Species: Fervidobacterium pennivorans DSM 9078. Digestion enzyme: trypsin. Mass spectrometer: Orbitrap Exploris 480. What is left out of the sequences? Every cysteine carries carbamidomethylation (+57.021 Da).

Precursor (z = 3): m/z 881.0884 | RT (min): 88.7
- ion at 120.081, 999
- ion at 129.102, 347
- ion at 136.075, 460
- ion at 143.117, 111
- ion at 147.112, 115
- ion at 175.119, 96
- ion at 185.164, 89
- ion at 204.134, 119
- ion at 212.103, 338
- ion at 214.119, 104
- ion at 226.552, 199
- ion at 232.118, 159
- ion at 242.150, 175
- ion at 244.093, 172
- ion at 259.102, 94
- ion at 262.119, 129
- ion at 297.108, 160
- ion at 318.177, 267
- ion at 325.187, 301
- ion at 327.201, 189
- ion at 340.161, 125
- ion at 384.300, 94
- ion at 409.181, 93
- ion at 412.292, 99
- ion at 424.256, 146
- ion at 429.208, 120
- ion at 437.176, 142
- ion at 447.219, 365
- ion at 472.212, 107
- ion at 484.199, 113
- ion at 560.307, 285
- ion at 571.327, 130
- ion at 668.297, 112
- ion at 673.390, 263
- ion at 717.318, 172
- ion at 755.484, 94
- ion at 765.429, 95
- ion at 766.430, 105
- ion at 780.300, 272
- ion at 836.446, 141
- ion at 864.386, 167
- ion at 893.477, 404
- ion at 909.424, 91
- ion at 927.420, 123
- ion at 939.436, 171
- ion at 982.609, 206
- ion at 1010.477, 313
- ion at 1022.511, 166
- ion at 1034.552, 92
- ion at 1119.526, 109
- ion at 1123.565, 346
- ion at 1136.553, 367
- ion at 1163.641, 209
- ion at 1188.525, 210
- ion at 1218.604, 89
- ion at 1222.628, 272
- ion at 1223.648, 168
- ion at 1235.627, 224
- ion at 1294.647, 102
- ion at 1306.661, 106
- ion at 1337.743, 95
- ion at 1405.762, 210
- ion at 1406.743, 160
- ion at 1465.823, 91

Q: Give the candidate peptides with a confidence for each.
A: GGGSVNPATGEFNFAVNEGYLIENGK
Match confidence: firm

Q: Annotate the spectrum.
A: imm. F (120.081), imm. Y (136.075), y_8 (893.477), y_10 (1136.553), y_4 (447.219), y_1-H2O (129.102), internal NP (212.103), y_5 (560.307), y_3 (318.177), y_6 (673.390), y_11 (1235.627), b_13 (1188.525), internal NE (244.093), y_9 (1022.511), y_7 (836.446), internal FN (262.119), b_5-H2O (340.161), b_11 (927.420), y_4-H2O (429.208), y_2 (204.134), y_1 (147.112), y_10-NH3 (1119.526), b_6 (472.212), y_12 (1306.661), internal VN (214.119), b_4 (259.102), y_11-NH3 (1218.604)

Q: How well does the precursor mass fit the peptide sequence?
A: The calculated m/z comes out at 881.0891, for an error of -0.8 ppm.